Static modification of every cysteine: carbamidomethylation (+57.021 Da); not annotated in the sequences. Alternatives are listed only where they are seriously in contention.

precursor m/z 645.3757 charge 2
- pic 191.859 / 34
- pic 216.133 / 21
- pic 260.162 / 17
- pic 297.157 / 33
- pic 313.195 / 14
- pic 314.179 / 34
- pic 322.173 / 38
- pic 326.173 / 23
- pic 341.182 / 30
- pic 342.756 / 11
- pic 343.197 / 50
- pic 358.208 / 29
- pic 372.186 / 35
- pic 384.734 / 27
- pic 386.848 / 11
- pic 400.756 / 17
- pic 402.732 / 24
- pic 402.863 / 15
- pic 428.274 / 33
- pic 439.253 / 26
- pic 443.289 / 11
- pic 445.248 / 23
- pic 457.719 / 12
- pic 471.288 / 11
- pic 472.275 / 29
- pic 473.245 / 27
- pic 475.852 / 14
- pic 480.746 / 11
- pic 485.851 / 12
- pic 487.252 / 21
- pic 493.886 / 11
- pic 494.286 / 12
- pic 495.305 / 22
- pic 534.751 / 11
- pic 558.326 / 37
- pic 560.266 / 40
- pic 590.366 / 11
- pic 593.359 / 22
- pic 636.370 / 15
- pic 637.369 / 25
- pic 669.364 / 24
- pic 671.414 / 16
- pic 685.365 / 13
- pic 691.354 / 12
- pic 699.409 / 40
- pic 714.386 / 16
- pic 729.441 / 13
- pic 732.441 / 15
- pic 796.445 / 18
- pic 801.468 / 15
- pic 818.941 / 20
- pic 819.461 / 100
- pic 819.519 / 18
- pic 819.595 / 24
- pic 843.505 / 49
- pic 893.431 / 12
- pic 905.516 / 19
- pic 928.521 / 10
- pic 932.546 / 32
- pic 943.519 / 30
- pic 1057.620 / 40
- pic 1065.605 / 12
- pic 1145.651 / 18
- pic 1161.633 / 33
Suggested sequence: KTQIPEVFLSK
Certainty: 99%
Modified residues: none; Mass error: -1.7 ppm
Peak labels: 494.286 = y4; 593.359 = y5; 819.461 = y7; 932.546 = y8; 1161.633 = y10; 358.208 = b3; 471.288 = b4; 796.445 = b7; 943.519 = b8; 472.275 = b8^2+; 216.133 = y2-H2O; 341.182 = b3-NH3; 636.370 = parent-H2O^2+; 343.197 = int(TQI); 439.253 = int(IPEV)

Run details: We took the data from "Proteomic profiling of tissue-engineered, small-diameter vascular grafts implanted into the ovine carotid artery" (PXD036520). Material from Ovis aries was analysed. Proteolytic enzyme: trypsin. What were the spectra measured on? timsTOF Pro.